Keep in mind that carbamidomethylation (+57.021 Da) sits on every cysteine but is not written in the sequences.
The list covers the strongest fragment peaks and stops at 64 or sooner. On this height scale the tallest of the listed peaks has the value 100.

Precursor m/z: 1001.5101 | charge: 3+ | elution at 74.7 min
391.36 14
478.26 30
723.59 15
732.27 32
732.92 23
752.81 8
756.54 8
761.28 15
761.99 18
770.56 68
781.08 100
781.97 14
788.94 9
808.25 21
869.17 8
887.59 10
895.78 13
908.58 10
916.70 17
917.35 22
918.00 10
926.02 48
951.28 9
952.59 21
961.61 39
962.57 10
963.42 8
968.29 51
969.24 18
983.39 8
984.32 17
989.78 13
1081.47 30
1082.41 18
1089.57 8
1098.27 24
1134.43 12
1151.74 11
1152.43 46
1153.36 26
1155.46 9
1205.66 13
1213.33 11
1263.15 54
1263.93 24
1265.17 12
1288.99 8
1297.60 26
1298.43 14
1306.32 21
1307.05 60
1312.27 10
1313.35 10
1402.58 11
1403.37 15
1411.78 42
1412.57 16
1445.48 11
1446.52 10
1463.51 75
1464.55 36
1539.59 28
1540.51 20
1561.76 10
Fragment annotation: y4 478.26 | y13(2+) 732.27 | b14-H2O(2+) 761.28 | b14(2+) 770.56 | y14(2+) 788.94 | y7 808.25 | b16(2+) 869.17 | y16(2+) 895.78 | b17-NH3(2+) or b17-H2O(2+) 917.35 | b17(2+) 926.02 | y8-NH3 951.28 | b18-H2O(2+) 952.59 | b18(2+) 961.61 | y8 968.29 | y8 M+1 969.24 | y9 1081.47 | y9 M+1 1082.41 | b20(2+) 1098.27 | y10-H2O 1134.43 | y10 1152.43 | y10 M+1 1153.36 | b21(2+) 1155.46 | b22(2+) 1205.66 | b11 1213.33 | b23(2+) 1263.15 | b24-H2O(2+) 1297.60 | b24(2+) 1307.05 | b26-H2O(2+) 1402.58 | b26(2+) 1411.78 | y13 1463.51 | y13 M+1 1464.55 | b14 1539.59 | b14 M+1 1540.51
Peptide call: ADHQPLTEASYVNLPTIALCNTDSPLR(+6.02) 99%
PTMs: a heavy SILAC label on R27 | Chemical formula: C123[13C]6H206N36O44S | Monoisotopic mass: 3001.4911 Da | Precursor error: +5.8 ppm | Intensity explained: 66% | Cleavages seen: 13 of 26 | Source protein: Small ribosomal subunit protein uS2 (Rpsa, P14206) | Position in protein: 129-155 | Protein's organism: Mus musculus | Neutral mass: 3001.508 Da | Residues the ladder does not order: A1-Y11, V12-N13, P15-T16, P25-L26

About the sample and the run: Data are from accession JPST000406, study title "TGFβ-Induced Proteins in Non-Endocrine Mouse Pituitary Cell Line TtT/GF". Source organism: Mus musculus. Experimental condition: strain: TtT/GF; material: cultured cells; silac mix: vehicle (light) and SB431542 TGFβ receptor I inhibitor (heavy); fraction: fraction 3. Enzymatic digestion was performed using trypsin. The instrument was LTQ Orbitrap. Expect fragment mass errors of up to 0.5 m/z.